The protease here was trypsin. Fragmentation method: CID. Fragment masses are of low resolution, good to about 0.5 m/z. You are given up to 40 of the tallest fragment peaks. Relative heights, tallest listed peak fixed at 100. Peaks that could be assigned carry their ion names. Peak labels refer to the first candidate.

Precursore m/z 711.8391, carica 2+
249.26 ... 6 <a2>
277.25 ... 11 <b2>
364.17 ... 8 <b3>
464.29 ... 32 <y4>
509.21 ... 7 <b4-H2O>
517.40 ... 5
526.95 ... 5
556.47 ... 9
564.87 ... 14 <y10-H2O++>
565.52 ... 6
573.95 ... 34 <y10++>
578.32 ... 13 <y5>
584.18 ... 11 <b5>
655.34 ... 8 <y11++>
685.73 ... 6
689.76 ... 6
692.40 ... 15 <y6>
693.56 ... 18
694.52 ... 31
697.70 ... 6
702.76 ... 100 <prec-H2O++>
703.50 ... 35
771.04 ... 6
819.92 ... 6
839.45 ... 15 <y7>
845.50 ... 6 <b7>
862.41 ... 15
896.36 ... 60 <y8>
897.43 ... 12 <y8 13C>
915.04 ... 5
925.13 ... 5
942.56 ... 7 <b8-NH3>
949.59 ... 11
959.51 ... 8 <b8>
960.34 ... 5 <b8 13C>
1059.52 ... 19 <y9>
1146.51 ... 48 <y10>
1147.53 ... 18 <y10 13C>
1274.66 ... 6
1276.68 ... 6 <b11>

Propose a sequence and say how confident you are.
LYSYGFNNPGYK [99%]

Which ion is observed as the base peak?
That peak, m/z 702.76, is prec-H2O++: the whole peptide after loss of water.

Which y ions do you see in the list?
y4, y5, y6, y7, y8, y9, y10 and y11.

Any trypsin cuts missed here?
It has none.